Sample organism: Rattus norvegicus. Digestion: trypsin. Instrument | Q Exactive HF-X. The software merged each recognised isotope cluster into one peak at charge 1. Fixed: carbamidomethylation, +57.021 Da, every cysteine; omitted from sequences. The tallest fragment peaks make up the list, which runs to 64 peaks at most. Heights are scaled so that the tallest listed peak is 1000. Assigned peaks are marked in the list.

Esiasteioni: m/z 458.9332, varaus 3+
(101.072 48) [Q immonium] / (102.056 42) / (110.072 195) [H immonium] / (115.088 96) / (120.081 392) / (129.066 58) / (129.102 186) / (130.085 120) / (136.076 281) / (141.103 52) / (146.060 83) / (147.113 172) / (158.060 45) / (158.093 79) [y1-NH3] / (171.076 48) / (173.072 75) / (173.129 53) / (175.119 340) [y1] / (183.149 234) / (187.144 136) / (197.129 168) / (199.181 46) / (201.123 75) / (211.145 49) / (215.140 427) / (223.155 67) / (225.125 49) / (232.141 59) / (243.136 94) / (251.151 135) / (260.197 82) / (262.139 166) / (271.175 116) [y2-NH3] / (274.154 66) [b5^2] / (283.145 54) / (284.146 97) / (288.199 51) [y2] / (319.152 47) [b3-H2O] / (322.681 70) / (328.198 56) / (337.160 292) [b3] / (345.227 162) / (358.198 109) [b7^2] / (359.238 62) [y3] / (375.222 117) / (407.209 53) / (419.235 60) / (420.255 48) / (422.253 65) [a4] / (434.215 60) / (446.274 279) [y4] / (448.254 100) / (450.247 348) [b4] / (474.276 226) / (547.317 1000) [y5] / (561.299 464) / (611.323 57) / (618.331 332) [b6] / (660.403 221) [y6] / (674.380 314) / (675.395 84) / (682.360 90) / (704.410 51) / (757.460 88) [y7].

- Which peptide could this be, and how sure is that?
  AQHLPAPITSALR
P(correct): 99%
Not ruled out: none

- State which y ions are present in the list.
  y1, y2, y3, y4, y5, y6 and y7.

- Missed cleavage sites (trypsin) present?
  None.